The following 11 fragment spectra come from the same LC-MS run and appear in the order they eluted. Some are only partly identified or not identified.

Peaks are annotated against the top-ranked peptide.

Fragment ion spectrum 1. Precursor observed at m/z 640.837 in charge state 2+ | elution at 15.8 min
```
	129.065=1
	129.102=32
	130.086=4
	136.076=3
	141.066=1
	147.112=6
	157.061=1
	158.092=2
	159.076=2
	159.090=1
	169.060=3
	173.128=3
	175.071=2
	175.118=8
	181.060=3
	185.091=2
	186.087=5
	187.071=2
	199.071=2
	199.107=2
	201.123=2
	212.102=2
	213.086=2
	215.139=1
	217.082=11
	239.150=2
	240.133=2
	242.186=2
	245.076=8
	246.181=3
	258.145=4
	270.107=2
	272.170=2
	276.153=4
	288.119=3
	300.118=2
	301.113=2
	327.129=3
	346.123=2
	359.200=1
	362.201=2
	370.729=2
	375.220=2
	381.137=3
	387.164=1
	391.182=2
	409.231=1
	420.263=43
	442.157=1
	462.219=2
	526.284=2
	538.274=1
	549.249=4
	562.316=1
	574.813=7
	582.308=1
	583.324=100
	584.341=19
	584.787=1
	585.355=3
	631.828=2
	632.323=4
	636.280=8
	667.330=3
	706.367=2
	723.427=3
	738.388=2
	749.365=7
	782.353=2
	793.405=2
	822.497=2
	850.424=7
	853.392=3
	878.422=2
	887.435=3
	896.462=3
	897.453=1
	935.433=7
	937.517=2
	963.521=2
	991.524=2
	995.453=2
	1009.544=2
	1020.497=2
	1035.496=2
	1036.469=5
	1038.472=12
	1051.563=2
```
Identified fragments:
- y1-H2O, 129.102
- y9, 1038.472
- y1, 147.112
- y1-NH3, 130.086
- y2, 246.181
- y7, 853.392
- imm Y, 136.076
- y5, 667.330
- y6, 782.353
- b2, 242.186
- y3, 375.220
Possible sequences:
#1 LKGQADYEEVK via the M+1 peak [0.75]

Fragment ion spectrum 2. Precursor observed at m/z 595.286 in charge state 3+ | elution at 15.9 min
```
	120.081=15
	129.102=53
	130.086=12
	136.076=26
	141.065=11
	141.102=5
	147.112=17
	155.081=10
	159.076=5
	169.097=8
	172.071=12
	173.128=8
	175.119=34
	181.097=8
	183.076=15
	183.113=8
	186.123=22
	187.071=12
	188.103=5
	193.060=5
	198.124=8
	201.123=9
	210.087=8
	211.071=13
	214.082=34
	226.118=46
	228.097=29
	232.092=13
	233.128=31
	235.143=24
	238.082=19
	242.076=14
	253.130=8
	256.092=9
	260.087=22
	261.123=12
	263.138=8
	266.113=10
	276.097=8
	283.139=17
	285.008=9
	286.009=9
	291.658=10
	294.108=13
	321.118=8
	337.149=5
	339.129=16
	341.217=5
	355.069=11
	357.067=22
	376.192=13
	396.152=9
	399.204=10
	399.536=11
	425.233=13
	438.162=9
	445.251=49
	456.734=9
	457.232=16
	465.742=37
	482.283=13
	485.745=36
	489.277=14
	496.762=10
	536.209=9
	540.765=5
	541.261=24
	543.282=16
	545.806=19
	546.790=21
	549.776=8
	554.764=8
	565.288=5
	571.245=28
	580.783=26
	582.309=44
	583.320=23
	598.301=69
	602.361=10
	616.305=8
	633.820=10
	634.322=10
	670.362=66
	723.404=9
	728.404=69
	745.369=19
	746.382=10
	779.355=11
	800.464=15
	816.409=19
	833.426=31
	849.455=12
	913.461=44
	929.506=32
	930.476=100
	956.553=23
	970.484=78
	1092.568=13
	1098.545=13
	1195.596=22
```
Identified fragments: none
Possible sequences: not identified

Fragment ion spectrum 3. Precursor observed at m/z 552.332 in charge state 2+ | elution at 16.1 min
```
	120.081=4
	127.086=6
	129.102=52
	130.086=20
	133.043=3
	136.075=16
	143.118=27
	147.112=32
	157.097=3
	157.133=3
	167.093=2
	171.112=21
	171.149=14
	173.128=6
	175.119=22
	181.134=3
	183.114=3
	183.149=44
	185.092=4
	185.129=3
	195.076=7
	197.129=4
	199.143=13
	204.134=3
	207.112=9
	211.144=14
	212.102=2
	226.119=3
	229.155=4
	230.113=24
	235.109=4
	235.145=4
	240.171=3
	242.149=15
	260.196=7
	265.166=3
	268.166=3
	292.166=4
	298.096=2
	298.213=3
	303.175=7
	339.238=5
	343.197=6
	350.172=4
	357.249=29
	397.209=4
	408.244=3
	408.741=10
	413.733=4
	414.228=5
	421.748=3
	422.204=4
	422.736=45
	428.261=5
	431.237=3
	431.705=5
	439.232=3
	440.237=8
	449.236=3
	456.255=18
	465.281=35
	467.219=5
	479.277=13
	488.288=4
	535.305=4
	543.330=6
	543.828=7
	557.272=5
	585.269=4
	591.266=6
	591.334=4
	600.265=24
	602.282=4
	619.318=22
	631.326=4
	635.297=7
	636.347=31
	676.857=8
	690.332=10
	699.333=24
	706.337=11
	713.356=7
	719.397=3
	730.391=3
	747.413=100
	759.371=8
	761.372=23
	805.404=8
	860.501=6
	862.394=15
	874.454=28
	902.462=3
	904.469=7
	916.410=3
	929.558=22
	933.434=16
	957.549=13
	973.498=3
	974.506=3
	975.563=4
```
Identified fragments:
- b5, 747.413
- y1-H2O, 129.102
- b6 2+, 422.736
- y1, 147.112
- y3, 357.249
- a7, 929.558
- b4, 619.318
- y1-NH3, 130.086
- b3, 456.255
- imm Y, 136.075
- b7 2+, 479.277
- b7, 957.549
- y2, 260.196
- precursor-H2O 2+ 13C, 543.828
- precursor-H2O 2+, 543.330
- y3-H2O, 339.238
- a3, 428.261
- b6-H2O 2+, 413.733
- b5-NH3, 730.391
- b3-NH3, 439.232
Possible sequences:
#1 [Carbamidomethyl]-RLEYKPIK [0.50]

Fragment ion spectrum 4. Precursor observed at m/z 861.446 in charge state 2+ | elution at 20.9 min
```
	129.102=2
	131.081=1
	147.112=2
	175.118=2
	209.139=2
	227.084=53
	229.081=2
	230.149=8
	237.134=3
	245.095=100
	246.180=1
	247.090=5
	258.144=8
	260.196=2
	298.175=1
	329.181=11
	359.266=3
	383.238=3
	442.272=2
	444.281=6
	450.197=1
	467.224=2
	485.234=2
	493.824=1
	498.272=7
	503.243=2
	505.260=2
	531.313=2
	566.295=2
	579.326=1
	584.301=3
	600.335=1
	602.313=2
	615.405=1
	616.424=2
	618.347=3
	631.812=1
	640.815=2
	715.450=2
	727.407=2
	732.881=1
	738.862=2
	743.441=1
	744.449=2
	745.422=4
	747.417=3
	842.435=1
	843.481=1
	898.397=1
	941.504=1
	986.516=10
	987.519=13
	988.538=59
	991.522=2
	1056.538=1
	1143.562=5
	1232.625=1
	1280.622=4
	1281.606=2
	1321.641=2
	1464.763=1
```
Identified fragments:
- b3, 329.181
- b2, 258.144
- a2, 230.149
- y11, 1143.562
- y12, 1280.622
- y3, 383.238
- y7, 727.407
- y12 2+, 640.815
- y1-H2O, 129.102
- b4, 442.272
- b13-H2O, 1321.641
- y1, 147.112
- b14 2+, 738.862
- b5, 579.326
- y9, 941.504
- y10, 1056.538
- y12-H2O 2+, 631.812
- a1, 131.081
- y14 2+, 732.881
- y2, 246.180
- y14, 1464.763
- y8, 842.435
Possible sequences:
#1 [Carbamidomethyl]-TVAIHSDVDASSVHVK [0.65]

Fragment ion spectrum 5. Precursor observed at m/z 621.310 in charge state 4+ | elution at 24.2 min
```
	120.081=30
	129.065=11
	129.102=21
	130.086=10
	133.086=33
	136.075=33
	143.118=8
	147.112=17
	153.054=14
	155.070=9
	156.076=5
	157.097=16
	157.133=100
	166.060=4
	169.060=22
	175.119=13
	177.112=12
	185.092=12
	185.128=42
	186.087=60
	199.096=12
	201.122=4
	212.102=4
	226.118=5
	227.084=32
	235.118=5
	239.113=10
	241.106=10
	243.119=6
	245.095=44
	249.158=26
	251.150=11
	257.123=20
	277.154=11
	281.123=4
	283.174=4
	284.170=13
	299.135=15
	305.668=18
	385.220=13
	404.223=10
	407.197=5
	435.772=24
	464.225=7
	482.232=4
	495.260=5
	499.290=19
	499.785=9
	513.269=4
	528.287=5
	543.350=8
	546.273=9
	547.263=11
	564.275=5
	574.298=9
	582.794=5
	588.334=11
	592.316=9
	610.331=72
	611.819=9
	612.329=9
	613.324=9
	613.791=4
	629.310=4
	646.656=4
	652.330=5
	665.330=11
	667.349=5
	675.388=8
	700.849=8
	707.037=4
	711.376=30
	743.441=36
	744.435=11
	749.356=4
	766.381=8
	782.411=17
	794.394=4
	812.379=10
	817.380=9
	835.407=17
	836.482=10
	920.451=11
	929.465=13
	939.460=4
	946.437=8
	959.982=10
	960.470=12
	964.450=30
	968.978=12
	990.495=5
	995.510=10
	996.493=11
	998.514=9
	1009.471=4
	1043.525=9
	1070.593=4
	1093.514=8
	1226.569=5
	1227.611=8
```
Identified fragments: none
Possible sequences: none found

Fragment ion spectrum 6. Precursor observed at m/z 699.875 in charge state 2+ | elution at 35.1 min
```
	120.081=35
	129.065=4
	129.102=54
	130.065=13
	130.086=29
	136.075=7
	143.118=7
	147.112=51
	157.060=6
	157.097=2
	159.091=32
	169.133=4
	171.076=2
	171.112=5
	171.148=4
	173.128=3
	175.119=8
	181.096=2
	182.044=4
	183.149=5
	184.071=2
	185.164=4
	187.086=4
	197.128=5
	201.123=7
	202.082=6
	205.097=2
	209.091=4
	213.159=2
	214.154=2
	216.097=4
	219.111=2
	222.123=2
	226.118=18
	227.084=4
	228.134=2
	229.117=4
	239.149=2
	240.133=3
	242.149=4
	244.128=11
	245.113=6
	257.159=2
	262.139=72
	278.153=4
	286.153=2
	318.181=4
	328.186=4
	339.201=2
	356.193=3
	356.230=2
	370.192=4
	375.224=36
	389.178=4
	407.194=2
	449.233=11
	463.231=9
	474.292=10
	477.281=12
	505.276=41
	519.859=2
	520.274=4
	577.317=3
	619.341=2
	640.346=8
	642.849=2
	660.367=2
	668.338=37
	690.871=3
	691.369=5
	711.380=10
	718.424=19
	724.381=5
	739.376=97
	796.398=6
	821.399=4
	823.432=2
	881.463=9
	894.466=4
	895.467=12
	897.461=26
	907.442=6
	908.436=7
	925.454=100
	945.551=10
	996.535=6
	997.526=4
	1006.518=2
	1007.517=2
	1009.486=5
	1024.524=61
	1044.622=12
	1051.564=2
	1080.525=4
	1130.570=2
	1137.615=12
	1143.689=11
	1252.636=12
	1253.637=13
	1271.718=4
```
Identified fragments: none
Possible sequences: none found

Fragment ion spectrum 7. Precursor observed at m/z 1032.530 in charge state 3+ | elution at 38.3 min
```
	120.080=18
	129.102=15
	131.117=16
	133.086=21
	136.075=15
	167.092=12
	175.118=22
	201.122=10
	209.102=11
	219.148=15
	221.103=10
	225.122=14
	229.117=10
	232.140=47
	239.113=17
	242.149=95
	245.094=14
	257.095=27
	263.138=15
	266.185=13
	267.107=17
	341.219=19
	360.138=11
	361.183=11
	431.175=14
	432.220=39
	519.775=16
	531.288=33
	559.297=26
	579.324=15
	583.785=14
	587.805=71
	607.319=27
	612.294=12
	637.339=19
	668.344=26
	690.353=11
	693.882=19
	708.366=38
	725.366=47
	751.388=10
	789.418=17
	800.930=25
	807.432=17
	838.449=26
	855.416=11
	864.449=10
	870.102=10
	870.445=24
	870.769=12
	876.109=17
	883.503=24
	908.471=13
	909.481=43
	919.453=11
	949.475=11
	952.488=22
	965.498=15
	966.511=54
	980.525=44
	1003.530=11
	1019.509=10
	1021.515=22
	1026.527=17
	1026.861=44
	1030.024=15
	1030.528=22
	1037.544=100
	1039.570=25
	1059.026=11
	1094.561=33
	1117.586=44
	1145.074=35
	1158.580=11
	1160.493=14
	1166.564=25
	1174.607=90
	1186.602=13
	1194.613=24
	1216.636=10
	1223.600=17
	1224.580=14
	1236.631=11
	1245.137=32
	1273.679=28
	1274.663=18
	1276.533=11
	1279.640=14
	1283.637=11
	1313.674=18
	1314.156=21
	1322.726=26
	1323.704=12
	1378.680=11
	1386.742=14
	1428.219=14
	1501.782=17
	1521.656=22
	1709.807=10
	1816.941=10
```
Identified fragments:
- b2, 242.149
- y10, 1174.607
- y10 2+, 587.805
- y8, 966.511
- y2, 232.140
- y6, 725.366
- precursor-NH3 3+, 1026.861
- y4, 432.220
- b6, 708.366
- y20 2+, 1145.074
- y19 2+, 1094.561
- y5, 531.288
- y22 2+, 1245.137
- y11, 1273.679
- b5, 607.319
- y7, 838.449
- y14 2+, 800.930
- b10, 1166.564
- y21 2+, 1194.613
- b17-H2O 2+, 952.488
- b18-NH3 2+, 1021.515
- b18 2+ 13C, 1030.528
- y1, 175.118
- y12 2+, 693.882
- y11 2+, 637.339
- b3, 341.219
- y23 2+, 1313.674
- b7, 807.432
- precursor-H2O 3+, 1026.527
- y13, 1501.782
- internal-HT, 239.113
- b7-H2O, 789.418
- internal-EH, 267.107
- b18 2+, 1030.024
- a5, 579.324
- y17 2+, 965.498
- b10 2+, 583.785
- b2-NH3, 225.122
- y12, 1386.742
- b11, 1279.640
- internal-TDVD, 431.175
- b8, 908.471
- internal-HA, 209.102
- b6-H2O, 690.353
- y22-NH3 2+, 1236.631
- internal-TEE, 360.138
- y3, 361.183
- b15 2+, 855.416
- y8-NH3, 949.475
- internal-TV, 201.122
- internal-VE, 229.117
- y13 2+, 751.388
- b15, 1709.807
- internal-HT-H2O, 221.103
- b9-H2O, 1019.509
- y16, 1816.941
Possible sequences:
#1 LQVEHTVTEEITDVDLVHAQIH[Carbamidomethyl]VAEGR [0.75]

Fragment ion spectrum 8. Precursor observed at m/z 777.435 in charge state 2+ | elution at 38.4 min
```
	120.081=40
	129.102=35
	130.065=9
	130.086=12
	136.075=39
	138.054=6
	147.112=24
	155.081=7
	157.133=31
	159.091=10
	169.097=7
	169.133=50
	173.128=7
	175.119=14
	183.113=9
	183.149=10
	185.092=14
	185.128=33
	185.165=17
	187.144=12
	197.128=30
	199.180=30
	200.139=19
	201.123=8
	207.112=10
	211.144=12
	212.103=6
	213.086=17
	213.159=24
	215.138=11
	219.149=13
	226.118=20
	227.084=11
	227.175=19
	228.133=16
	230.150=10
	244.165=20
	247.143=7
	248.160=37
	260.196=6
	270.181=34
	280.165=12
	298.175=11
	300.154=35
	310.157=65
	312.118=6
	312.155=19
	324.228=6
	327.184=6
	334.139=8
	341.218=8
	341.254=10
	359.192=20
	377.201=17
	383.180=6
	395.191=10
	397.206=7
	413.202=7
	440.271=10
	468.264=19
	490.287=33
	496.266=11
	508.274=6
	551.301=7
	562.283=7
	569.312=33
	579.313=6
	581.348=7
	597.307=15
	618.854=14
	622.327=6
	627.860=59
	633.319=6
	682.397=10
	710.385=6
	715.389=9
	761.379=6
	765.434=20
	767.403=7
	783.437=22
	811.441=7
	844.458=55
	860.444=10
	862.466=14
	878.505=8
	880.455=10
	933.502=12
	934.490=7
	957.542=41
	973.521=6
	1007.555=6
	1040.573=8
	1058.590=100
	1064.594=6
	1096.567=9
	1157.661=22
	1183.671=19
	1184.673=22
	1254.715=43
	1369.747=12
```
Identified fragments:
- y7, 1058.590
- y9 2+, 627.860
- y5, 844.458
- y9, 1254.715
- y6, 957.542
- y2, 248.160
- b3, 300.154
- y1-H2O, 129.102
- y4, 490.287
- b2, 185.128
- internal-TLK[Biotin], 569.312
- a2, 157.133
- y1, 147.112
- y8, 1157.661
- internal-PVTLK[Biotin], 765.434
- y3-H2O, 359.192
- internal-DPV, 312.155
- y3, 377.201
- internal-K[Biotin]IE, 597.307
- y9-H2O 2+, 618.854
- y10, 1369.747
- internal-PVT-H2O, 280.165
- y1-NH3, 130.086
- internal-PVT, 298.175
- internal-TLK[Biotin]I, 682.397
- y2-H2O, 230.150
- y7-H2O, 1040.573
- internal-DPVT, 413.202
- b4, 397.206
- internal-TLK[Biotin]-H2O, 551.301
- internal-LK[Biotin]I, 581.348
- internal-LK[Biotin]IE, 710.385
- b6-H2O, 579.313
Possible sequences:
#1 LADPVTLK[Biotin]IETK [0.90]
Bond coverage: 10 of 11

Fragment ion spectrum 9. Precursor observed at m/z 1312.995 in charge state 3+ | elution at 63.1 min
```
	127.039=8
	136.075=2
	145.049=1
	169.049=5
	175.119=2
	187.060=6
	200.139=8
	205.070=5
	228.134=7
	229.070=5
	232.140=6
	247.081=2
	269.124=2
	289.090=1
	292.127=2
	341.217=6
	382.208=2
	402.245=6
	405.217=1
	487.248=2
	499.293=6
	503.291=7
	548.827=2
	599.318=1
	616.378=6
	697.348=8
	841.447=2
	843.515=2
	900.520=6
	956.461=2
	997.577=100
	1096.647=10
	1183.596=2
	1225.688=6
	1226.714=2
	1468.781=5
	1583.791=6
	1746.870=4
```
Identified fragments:
- y11, 997.577
- y12, 1096.647
- a2, 200.139
- b7, 697.348
- b2, 228.134
- y5, 503.291
- y6, 616.378
- b3, 341.217
- y11 2+, 499.293
- y4, 402.245
- y10, 900.520
- y2, 232.140
- y16, 1583.791
- y13, 1225.688
- y15, 1468.781
- y17, 1746.870
- internal-PGGGI, 382.208
- b11, 1183.596
- internal-PGGG, 269.124
- y12 2+, 548.827
- imm Y, 136.075
- y1, 175.119
- internal-YQ, 292.127
- internal-PGSPFL, 599.318
Possible sequences:
#1 NLIDPGSPFLELSQFAGYQLYDNEEVPGGGIITGIGR [0.90]
Bond coverage: 16 of 36

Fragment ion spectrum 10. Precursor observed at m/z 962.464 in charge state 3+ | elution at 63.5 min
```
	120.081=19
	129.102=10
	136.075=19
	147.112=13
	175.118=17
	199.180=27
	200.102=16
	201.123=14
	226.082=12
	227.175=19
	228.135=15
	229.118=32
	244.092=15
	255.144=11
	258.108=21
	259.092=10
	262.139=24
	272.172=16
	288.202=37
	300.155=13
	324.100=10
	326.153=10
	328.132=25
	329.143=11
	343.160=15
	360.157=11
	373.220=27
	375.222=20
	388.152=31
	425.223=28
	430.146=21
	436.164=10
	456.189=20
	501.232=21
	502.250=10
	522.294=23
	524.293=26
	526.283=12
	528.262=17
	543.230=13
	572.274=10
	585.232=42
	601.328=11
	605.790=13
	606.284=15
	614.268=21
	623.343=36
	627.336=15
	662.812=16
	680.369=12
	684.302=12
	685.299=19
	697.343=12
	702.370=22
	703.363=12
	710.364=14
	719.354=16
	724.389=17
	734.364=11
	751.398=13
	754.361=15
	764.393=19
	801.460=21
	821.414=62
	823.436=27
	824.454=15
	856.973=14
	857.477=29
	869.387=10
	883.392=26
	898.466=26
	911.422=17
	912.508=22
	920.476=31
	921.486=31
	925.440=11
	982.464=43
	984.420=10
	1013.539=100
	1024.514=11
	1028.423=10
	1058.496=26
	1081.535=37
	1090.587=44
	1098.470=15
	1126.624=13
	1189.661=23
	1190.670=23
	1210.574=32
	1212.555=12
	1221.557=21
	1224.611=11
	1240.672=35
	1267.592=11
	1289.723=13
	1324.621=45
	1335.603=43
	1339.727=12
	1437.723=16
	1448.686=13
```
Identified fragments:
- b11, 1324.621
- b8, 982.464
- y10, 1335.603
- b9, 1081.535
- y5, 623.343
- b10, 1210.574
- a2, 199.180
- b7, 883.392
- y8, 1058.496
- y7, 898.466
- y2, 262.139
- y4, 522.294
- y9, 1221.557
- y3, 375.222
- imm F, 120.081
- imm Y, 136.075
- b2, 227.175
- b11 2+, 662.812
- b12 2+, 719.354
- internal-VEN, 343.160
- b6, 754.361
- y1, 147.112
- b10 2+, 605.790
- y6, 751.398
- y11, 1448.686
- y6-NH3, 734.364
- internal-C[Carbamidomethyl]FQ, 436.164
- y1-H2O, 129.102
Possible sequences:
#1 LLDSMH[Carbamidomethyl]EVVENLLNYC[Carbamidomethyl]FQTFLDK [0.55]
#2 LLDSM[Carbamidomethyl]HEVVENLLNYC[Carbamidomethyl]FQTFLDK [0.10]
#3 LLD[Carbamidomethyl]SMHEVVENLLNYC[Carbamidomethyl]FQTFLDK [0.05]
#4 LLDSMHE[Carbamidomethyl]VVENLLNYC[Carbamidomethyl]FQTFLDK [0.05]
Positional isomers that this scan does not fully resolve.

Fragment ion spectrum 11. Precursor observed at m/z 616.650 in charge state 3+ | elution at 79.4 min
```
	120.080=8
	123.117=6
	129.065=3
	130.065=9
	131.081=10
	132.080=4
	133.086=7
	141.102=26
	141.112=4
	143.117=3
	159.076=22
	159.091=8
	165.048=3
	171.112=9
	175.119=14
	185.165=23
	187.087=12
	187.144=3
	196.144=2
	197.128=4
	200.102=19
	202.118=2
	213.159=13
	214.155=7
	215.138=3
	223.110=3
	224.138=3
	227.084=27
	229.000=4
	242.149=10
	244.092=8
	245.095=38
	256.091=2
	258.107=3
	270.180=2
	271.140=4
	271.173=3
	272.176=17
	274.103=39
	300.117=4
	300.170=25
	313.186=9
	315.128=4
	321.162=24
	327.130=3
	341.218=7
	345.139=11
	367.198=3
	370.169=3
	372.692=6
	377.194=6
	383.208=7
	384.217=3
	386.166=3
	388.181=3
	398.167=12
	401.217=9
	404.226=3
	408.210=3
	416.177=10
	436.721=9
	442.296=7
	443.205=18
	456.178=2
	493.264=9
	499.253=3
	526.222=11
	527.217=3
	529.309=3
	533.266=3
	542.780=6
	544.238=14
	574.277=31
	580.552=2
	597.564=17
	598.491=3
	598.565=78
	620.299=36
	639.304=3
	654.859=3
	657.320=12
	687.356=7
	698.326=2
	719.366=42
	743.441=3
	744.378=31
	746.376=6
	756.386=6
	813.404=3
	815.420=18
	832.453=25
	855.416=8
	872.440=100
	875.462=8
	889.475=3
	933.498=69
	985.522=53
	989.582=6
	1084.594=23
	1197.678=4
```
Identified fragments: none
Possible sequences: not identified

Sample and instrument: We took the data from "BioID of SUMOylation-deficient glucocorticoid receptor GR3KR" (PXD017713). Taxonomy: Homo sapiens. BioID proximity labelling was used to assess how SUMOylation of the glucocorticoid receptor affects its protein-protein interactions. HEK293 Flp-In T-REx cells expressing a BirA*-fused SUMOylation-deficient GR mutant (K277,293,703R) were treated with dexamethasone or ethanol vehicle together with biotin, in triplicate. The protease used was trypsin. Acquisition details: instrument LTQ Orbitrap Elite, fragmentation HCD.